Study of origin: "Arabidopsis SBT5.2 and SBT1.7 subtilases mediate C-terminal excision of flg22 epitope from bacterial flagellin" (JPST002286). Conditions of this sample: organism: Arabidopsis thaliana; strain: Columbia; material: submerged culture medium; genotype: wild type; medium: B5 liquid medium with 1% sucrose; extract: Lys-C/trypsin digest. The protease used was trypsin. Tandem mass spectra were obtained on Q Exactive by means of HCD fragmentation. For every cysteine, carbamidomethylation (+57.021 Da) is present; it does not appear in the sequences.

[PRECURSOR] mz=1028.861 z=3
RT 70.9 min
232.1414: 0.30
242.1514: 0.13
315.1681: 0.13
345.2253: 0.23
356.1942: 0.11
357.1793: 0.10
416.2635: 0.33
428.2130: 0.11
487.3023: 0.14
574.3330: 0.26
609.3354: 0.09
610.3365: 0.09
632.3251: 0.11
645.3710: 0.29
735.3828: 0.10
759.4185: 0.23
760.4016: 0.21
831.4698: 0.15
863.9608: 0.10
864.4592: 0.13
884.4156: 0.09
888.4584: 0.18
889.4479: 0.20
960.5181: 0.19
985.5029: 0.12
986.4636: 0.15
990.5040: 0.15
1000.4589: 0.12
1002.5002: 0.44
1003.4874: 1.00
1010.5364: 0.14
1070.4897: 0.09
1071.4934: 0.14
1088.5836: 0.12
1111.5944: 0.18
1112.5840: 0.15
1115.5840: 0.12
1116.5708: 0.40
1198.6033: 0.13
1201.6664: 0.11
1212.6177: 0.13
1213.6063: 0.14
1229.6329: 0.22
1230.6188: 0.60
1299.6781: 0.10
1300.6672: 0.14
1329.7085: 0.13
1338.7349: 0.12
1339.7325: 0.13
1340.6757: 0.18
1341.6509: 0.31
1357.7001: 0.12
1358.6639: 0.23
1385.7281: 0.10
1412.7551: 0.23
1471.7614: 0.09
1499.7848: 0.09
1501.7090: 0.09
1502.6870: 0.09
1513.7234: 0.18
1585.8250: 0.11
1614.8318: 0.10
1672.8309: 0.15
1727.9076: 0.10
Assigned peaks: 232.1414 [y2]; 345.2253 [y3]; 416.2635 [y4]; 487.3023 [y5]; 574.3330 [y6]; 645.3710 [y7]; 759.4185 [y8]; 888.4584 [y9]; 1002.5002 [y10]; 1115.5840 [y11]; 1230.6188 [y12]; 1358.6639 [y13]; 1471.7614 [y14]; 1672.8309 [y16]; 1229.6329 [y23++]; 357.1793 [b4]; 428.2130 [b5]; 1010.5364 [b10]; 1111.5944 [b11]; 1299.6781 [b13]; 1412.7551 [b14]; 1499.7848 [b15]; 863.9608 [b17++]; 985.5029 [b19++]; 1341.6509 [y13-NH3]; 242.1514 [LQ internal]; 315.1681 [ISN internal]; 356.1942 [NLQ internal]; 864.4592 [b17++ M+1]
Best match: ADLGAAQNRLTSTISNLQN(+0.98)INENASAALGR (0.75) or ADLGAAQNRLTSTISN(+0.98)LQNINENASAALGR (0.05) or ADLGAAQNRLTSTISNLQNIN(+0.98)ENASAALGR (0.05) or ADLGAAQNRLTSTISNLQNINEN(+0.98)ASAALGR (0.05)
Precursor neutral mass: 3083.561 Da